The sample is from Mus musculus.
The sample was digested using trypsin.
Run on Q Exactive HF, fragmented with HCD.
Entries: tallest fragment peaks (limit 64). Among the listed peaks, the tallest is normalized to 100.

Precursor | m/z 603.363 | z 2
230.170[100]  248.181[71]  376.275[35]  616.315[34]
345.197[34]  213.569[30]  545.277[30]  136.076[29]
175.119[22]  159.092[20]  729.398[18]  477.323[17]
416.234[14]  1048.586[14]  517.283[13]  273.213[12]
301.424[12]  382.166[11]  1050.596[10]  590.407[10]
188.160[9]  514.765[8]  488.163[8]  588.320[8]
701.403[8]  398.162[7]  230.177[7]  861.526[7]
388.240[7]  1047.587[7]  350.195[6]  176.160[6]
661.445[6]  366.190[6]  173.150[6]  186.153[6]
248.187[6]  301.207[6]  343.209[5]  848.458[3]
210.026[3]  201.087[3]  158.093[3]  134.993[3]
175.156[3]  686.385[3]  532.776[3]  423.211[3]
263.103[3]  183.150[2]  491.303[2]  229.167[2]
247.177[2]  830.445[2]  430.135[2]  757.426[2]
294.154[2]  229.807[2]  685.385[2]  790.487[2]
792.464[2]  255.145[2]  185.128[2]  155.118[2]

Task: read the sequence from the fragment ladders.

The precursor at m/z 603.363, charge 2+, has a neutral mass of 1204.711 Da.

y series, C-terminal residue first, counted from water plus a proton (19.018):
y1 376.275: +357.257 = K(+229.16)
y2 477.323: +101.048 = T
y3 590.407: +113.084 = L/I
y4 661.445: +71.038 = A
y5 790.487: +129.042 = E
y6 861.526: +71.039 = A
Remaining mass between the last y ion and MH+: 344.19 = D with the terminal +229.16

For the b series, read from the N-terminus and start from a proton (1.007):
b1 345.197: +344.190 = D with the terminal +229.16
b2 416.234: +71.037 = A
b3 545.277: +129.043 = E
b4 616.315: +71.038 = A
b5 729.398: +113.083 = L/I
b6 830.445: +101.047 = T
MH+ minus water minus the last b ion: 357.26 = K(+229.16)

Spectrum assigned to [TMT6plex]-DAEALTK[TMT6plex] (calc. 1204.707 Da). The steps do not tell L from I, so the letters chosen there are not shown by the ladders.

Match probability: 0.99
Ions assigned: {"whole tag": 230.17, "b1": 345.20, "y1": 376.28, "a2": 388.24, "b2": 416.23, "y2": 477.32, "a3": 517.28, "b3": 545.28, "a4": 588.32, "y3": 590.41, "b4": 616.32, "y4": 661.45, "a5": 701.40, "b5": 729.40, "y5": 790.49, "b6": 830.45, "y6": 861.53}